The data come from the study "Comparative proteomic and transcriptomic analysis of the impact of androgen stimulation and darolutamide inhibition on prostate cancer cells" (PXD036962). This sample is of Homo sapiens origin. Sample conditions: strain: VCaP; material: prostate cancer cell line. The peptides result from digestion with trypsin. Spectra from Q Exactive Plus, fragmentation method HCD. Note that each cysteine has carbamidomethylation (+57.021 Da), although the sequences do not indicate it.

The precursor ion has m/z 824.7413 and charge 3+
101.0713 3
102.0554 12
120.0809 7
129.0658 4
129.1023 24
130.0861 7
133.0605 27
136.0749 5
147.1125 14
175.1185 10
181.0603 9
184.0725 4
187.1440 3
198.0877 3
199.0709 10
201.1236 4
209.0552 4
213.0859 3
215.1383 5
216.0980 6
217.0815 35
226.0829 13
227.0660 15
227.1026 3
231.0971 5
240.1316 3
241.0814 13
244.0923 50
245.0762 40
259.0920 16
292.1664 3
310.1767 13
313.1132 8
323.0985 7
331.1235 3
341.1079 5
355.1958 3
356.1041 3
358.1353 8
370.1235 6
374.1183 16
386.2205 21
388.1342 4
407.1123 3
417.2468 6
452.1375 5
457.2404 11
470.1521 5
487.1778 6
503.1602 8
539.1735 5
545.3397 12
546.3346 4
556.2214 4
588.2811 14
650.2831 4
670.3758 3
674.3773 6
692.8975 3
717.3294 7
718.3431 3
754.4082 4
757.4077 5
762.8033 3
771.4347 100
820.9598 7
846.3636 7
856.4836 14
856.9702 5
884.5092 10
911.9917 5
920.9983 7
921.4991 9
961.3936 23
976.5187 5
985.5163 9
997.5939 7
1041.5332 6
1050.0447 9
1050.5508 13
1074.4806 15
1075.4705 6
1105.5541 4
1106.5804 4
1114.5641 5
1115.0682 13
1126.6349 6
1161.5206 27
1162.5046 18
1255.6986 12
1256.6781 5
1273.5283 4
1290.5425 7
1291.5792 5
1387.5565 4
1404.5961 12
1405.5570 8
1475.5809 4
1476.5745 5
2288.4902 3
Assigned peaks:
mz,ion
175.1185,y1 +R
417.2468,y3 +LE
545.3397,y4 +K
674.3773,y5 +E
771.4347,y6 +P
386.2205,y6(2+)
884.5092,y7 +I
997.5939,y8 +L
1126.6349,y9 +E
1255.6986,y10 +E
820.9598,y14(2+)
856.4836,y15(2+) +A
920.9983,y16(2+) +E
985.5163,y17(2+) +E
1050.0447,y18(2+) +E
1114.5641,y19(2+) +E
245.0762,b2 +DE
374.1183,b3 +E
503.1602,b4 +E
1475.5809,b13
754.4082,y6-NH3
911.9917,y16-H2O(2+)
976.5187,y17-H2O(2+)
1041.5332,y18-NH3(2+)
1105.5541,y19-H2O(2+)
227.0660,b2-H2O
356.1041,b3-H2O
217.0815,a2
198.0877,int ASG-H2O
216.0980,int ASG
355.1958,int PEK
370.1235,int EEE-H2O
388.1342,int EEE
102.0554,E immonium
921.4991,y16(2+)+i
1050.5508,y18(2+)+i
1476.5745,b13+i
Potential peptides:
1) DEEEEEASGLKEELIPEKLER 99%
PTMs: none; Formula: C104H170N26O43; Calculated mass: 2471.1915 Da; Backbone bonds with an ion: 15 of 20; Observed mass: 2471.202 Da; Residues whose order the peaks leave open: D1-E2, S8-K11, L19-E20